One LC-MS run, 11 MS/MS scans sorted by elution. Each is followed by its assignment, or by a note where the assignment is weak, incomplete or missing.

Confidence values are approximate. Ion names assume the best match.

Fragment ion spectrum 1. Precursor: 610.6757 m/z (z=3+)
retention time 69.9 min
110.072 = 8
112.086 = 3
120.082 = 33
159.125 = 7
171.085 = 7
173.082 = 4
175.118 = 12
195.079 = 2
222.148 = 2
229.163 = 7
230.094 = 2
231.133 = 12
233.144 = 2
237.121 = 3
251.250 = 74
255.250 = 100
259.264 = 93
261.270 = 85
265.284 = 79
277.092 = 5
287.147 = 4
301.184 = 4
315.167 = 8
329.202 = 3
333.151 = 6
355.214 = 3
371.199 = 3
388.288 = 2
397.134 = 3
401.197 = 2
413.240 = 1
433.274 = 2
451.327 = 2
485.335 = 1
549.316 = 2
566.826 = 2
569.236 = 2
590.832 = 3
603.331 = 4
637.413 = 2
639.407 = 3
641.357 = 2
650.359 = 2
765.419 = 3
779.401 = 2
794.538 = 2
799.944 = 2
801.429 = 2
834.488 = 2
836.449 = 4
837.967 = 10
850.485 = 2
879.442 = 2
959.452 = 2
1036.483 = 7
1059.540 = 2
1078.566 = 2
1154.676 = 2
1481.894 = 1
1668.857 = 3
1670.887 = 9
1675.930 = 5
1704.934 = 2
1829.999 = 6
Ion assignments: [(175.12, "y1 +R"), (549.32, "y4 +VFQ"), (650.36, "y5 +T"), (779.40, "y6 +E"), (1036.48, "y8 +PC(+57.02)"), (794.54, "b2 +(+304.21)-GK(+304.21)"), (590.83, "b5 2+ +PC(+57.02)E"), (641.36, "b6 2+ +T"), (1830.00, "precursor"), (112.09, "immonium R-NH3"), (120.08, "immonium F")]
Best hit: (+304.21)-GK(+304.21)PC(+57.02)ETVFQR (90%)
Theoretical neutral mass: 1829.0115 Da
Cleavages seen: 5 of 9
Measured neutral mass: 1829.005 Da
Stretches of unproven order: G1-K2, P3-C4, V7-Q9

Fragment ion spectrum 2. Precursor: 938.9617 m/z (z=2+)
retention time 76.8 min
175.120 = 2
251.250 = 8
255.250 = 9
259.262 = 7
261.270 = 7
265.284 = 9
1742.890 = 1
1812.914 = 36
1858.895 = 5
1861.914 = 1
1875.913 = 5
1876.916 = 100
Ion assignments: [(175.12, "y1 +R"), (1876.92, "precursor")]
Best hit: (+304.21)-FYEQM(+15.99)NGPVTAGSR (60%)
Measured neutral mass: 1875.909 Da

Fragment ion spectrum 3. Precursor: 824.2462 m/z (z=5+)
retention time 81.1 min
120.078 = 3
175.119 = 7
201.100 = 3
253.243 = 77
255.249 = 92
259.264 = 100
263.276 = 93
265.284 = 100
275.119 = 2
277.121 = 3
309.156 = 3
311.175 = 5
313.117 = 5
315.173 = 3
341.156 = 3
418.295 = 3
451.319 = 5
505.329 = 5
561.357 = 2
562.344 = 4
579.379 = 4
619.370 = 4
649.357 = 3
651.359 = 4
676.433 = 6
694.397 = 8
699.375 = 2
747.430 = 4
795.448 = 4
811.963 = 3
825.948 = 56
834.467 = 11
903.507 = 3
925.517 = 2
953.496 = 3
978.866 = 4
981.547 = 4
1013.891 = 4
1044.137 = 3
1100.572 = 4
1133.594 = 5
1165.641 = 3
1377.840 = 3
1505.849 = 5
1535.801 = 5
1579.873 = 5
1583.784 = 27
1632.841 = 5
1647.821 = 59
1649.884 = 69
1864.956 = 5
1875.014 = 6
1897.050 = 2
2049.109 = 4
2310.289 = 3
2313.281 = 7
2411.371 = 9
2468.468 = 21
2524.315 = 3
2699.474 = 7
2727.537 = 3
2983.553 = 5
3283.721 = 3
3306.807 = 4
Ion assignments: [(451.32, "y1 +K(+304.21)"), (579.38, "y2 +Q"), (694.40, "y3 +D"), (795.45, "y4 +T"), (925.52, "y12 2+"), (1013.89, "y20 3+"), (3283.72, "y22 +PM(+15.99)"), (418.30, "b1 +(+304.21)-L"), (505.33, "b2 +S"), (619.37, "b3 +N"), (747.43, "b4 +Q"), (834.47, "b5 +S"), (2983.55, "b19"), (562.34, "y2-NH3"), (2049.11, "y14-NH3"), (903.51, "b11-H2O 2+")]
Best hit: (+304.21)-LSNQSPM(+15.99)SPEK(+304.21)EVESK(+304.21)PGEPGGQTDQK(+304.21) (90%)
Theoretical neutral mass: 4116.1791 Da
Cleavages seen: 12 of 26
Measured neutral mass: 4116.195 Da
Stretches of unproven order: P6-M7, S8-S15, K16-E19, P20-Q23

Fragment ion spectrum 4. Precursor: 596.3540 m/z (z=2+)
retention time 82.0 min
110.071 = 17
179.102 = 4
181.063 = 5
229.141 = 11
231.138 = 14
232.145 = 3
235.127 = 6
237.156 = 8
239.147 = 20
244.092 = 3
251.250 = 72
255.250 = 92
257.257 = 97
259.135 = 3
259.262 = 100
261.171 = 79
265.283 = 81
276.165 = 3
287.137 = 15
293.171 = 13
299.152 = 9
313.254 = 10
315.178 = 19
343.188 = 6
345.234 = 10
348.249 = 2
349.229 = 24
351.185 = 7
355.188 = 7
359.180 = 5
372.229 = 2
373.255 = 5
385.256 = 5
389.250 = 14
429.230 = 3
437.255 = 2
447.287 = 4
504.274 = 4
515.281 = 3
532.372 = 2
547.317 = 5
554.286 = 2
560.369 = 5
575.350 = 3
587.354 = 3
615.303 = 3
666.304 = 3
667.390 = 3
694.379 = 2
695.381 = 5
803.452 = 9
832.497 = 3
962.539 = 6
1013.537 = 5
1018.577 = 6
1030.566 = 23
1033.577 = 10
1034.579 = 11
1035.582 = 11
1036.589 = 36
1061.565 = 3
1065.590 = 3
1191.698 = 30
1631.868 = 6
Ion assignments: [(276.17, "y2 +TR"), (389.25, "y3 +L"), (504.27, "y4 +D"), (447.29, "b2 +(+304.21)-AA"), (560.37, "b3 +L"), (803.45, "b5 +QD"), (259.14, "y2-NH3"), (615.30, "y5-NH3"), (532.37, "a3"), (1191.70, "precursor")]
Best hit: (+304.21)-AALQDLTR (90%)
Theoretical neutral mass: 1190.6944 Da
Cleavages seen: 5 of 7
Measured neutral mass: 1190.693 Da
Stretches of unproven order: A1-A2, T7-R8

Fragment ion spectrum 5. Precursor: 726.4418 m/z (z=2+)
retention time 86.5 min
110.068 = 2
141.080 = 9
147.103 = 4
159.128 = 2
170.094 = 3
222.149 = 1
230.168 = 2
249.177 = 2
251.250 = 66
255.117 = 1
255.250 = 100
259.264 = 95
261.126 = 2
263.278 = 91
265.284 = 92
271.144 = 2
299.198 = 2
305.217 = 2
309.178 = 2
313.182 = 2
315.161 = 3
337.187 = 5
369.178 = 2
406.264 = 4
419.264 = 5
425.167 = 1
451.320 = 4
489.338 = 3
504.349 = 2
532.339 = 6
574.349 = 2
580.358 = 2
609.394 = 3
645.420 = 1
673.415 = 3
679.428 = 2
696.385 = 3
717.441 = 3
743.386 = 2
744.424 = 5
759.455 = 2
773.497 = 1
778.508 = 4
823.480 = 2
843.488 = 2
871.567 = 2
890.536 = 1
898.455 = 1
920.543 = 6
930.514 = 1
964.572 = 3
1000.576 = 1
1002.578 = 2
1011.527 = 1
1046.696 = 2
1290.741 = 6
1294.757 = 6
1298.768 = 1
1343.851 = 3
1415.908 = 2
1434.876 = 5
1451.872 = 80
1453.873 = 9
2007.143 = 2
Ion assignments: [(451.32, "y1 +K(+304.21)"), (609.39, "y3 +SA"), (823.48, "y5 +DV"), (920.54, "y6 +P"), (419.26, "b1 +(+304.21)-N"), (532.34, "b2 +L"), (744.42, "b4 +PD"), (843.49, "b5 +V"), (930.51, "b6 +S"), (504.35, "a2"), (717.44, "precursor-H2O 2+"), (1451.87, "precursor"), (305.22, "tag ion")]
Best hit: (+304.21)-NLPDVSAK(+304.21) (90%)
Theoretical neutral mass: 1450.8641 Da
Cleavages seen: 7 of 7
Measured neutral mass: 1450.869 Da
Stretches of unproven order: none

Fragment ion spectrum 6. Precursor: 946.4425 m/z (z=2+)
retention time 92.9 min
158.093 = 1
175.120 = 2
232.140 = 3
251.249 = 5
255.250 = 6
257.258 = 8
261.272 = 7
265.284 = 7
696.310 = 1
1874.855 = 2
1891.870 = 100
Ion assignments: [(175.12, "y1 +R"), (232.14, "y2 +G"), (696.31, "b3 +(+304.21)-C(+57.02)AC(+57.02)"), (158.09, "y1-NH3"), (1891.87, "precursor")]
Best hit: (+304.21)-C(+57.02)AC(+57.02)PTNFYLGGDGR (60%)
Measured neutral mass: 1890.870 Da

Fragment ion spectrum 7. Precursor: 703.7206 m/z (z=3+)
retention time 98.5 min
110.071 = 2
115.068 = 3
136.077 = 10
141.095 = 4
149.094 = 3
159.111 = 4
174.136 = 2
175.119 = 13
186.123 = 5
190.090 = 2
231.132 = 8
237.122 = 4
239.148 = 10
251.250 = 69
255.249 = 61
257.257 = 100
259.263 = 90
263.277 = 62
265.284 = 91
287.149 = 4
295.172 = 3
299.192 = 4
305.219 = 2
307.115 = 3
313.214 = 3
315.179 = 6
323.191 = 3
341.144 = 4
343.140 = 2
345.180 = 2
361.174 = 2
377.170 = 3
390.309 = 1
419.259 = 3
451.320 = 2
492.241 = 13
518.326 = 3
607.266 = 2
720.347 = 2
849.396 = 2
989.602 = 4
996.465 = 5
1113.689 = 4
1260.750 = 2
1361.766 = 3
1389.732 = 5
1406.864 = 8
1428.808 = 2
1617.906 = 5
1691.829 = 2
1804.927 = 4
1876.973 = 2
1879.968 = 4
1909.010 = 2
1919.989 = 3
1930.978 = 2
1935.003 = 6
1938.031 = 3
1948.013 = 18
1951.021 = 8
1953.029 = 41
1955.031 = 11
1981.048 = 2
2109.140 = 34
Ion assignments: [(175.12, "y1 +R"), (492.24, "y4 +TSE"), (607.27, "y5 +D"), (720.35, "y6 +L"), (849.40, "y7 +E"), (996.47, "y8 +F"), (419.26, "b1 +(+304.21)-N"), (518.33, "b2 +V"), (1113.69, "b4 +YK(+304.21)"), (1260.75, "b5 +F"), (1617.91, "b8 +ELD"), (1935.00, "b11 +TSE"), (2109.14, "precursor"), (136.08, "immonium Y")]
Best hit: (+304.21)-NVYK(+304.21)FELDTSER (90%)
Theoretical neutral mass: 2108.1399 Da
Cleavages seen: 8 of 11
Measured neutral mass: 2108.140 Da
Stretches of unproven order: Y3-K4, T9-E11

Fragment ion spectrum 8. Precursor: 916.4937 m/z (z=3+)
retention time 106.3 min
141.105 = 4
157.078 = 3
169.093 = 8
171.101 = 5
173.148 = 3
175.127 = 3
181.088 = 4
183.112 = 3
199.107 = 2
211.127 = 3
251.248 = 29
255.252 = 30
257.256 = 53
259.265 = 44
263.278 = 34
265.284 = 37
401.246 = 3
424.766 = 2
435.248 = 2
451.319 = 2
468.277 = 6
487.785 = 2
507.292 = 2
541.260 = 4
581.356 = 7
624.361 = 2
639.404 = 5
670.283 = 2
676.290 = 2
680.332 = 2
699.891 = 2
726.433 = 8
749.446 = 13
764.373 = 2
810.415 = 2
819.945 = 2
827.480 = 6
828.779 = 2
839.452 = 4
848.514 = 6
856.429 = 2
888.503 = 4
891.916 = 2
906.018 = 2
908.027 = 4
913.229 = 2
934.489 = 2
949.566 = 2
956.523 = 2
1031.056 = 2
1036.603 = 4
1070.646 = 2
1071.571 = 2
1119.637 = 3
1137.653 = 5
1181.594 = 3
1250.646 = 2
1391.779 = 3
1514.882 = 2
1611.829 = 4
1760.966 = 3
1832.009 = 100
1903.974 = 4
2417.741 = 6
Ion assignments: [(451.32, "y1 +K(+304.21)"), (639.40, "y3 +TS"), (726.43, "y4 +S"), (827.48, "y5 +T"), (956.52, "y6 +E"), (856.43, "y13 2+"), (468.28, "b1 +(+304.21)-Y"), (581.36, "b2 +I"), (749.45, "b4 +PA"), (848.51, "b5 +V"), (949.57, "b6 +T"), (1036.60, "b7 +S"), (1137.65, "b8 +T"), (1181.59, "y8-H2O"), (1119.64, "b8-H2O"), (1903.97, "b15-NH3")]
Best hit: (+304.21)-YIPAVTSTPTVNENETSTSK(+304.21) (90%)
Theoretical neutral mass: 2746.4522 Da
Cleavages seen: 12 of 19
Measured neutral mass: 2746.459 Da
Stretches of unproven order: P3-A4, P9-N14, T18-S19

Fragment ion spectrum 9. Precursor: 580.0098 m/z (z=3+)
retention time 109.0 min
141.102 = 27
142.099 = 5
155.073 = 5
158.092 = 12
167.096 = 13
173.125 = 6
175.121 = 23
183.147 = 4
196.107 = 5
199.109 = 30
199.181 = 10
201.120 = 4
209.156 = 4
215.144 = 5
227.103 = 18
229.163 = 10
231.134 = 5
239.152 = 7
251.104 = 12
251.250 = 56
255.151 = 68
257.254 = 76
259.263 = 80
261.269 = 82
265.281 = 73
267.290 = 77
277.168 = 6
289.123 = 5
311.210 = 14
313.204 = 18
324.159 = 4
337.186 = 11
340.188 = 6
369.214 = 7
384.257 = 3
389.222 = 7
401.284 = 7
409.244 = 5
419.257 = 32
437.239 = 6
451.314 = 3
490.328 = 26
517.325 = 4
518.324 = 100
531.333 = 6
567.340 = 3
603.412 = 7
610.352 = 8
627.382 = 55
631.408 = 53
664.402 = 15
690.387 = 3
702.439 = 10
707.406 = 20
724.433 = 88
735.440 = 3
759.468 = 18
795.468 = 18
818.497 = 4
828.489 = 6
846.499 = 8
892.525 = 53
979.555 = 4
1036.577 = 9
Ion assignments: [(175.12, "y1 +R"), (401.28, "y3 +LI"), (627.38, "y5 +PE"), (724.43, "y6 +P"), (795.47, "y7 +A"), (892.53, "y8 +P"), (979.56, "y9 +S"), (1036.58, "y10 +G"), (419.26, "b2 +(+304.21)-GG"), (518.32, "b3 +V"), (631.41, "b4 +I"), (702.44, "b5 +A"), (759.47, "b6 +G"), (846.50, "b7 +S"), (158.09, "y1-NH3"), (384.26, "y3-NH3"), (610.35, "y5-NH3"), (707.41, "y6-NH3"), (828.49, "b7-H2O"), (490.33, "a3"), (603.41, "a4"), (199.11, "PE-CO internal"), (227.10, "PE internal"), (340.19, "PEL internal"), (437.24, "PPEL internal")]
Best hit: (+304.21)-GGVIAGSPAPPELIR (99%)
Theoretical neutral mass: 1737.0110 Da
Cleavages seen: 11 of 14
Measured neutral mass: 1737.008 Da
Stretches of unproven order: G1-G2, P11-E12

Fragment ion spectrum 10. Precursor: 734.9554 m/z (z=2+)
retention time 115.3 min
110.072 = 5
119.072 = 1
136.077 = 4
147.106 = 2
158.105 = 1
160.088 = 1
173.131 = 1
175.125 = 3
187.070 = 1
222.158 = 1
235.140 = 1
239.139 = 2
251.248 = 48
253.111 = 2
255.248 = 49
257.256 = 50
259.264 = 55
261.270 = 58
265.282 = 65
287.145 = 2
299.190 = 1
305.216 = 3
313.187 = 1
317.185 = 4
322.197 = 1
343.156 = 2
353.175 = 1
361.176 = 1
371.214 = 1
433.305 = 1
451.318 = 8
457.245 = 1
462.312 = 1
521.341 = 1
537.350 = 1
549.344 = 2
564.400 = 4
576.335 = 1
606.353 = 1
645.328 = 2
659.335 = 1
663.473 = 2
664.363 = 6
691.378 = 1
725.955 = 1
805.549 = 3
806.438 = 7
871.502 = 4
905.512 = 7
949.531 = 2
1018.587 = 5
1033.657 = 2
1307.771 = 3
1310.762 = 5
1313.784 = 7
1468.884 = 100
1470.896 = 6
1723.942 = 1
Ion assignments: [(451.32, "y1 +K(+304.21)"), (564.40, "y2 +I"), (663.47, "y3 +V"), (805.55, "y5 +AA"), (1033.66, "y7 +LD"), (549.34, "b2 +(+304.21)-ML"), (664.36, "b3 +D"), (806.44, "b5 +AA"), (905.51, "b6 +V"), (1018.59, "b7 +I"), (521.34, "a2"), (725.96, "precursor-H2O 2+"), (305.22, "tag ion")]
Best hit: (+304.21)-MLDAAVIK(+304.21) (90%)
Theoretical neutral mass: 1467.8980 Da
Cleavages seen: 6 of 7
Measured neutral mass: 1467.896 Da
Stretches of unproven order: none

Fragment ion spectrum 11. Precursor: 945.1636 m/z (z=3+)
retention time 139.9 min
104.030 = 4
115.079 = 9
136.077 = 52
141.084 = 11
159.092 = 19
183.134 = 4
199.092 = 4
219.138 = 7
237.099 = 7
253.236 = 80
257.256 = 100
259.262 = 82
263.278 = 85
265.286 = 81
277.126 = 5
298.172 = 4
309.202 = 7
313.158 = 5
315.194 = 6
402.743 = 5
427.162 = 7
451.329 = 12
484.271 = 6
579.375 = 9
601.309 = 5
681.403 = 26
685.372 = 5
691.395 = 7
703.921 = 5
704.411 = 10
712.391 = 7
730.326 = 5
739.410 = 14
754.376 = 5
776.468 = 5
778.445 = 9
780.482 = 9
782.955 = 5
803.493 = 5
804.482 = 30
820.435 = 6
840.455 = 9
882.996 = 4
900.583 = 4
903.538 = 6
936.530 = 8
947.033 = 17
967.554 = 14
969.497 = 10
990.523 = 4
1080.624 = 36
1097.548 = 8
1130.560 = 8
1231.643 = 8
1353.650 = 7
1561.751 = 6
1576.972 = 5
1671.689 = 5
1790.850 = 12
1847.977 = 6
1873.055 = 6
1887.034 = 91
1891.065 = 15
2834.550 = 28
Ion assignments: [(579.38, "y2 +QK(+304.21)"), (739.41, "y3 +C(+57.02)"), (840.46, "y4 +T"), (969.50, "y5 +E"), (1097.55, "y6 +Q"), (691.40, "b4"), (804.48, "b5 +L"), (967.55, "b6 +Y"), (1080.62, "b7 +I"), (1847.98, "b14-NH3"), (136.08, "immonium Y")]
Best hit: (+304.21)-SLGELYILNVNDTQETC(+57.02)QK(+304.21) (99%)
Theoretical neutral mass: 2832.4825 Da
Cleavages seen: 9 of 18
Measured neutral mass: 2832.469 Da
Stretches of unproven order: S1-E4, L8-T13, Q18-K19

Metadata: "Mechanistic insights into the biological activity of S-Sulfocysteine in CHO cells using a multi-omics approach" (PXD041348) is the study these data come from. The sample originates from Cricetulus griseus. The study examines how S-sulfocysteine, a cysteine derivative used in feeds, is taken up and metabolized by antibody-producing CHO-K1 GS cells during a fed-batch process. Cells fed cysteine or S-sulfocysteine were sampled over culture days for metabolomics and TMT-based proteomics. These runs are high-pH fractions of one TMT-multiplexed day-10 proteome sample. Experimental condition: run type: fraction series; strain: CHO-K1 GS; material: cells; extract: tryptic peptides, high pH reversed-phase fraction; fraction: fraction 3. Digestion enzyme: trypsin. Which instrument? timsTOF Pro.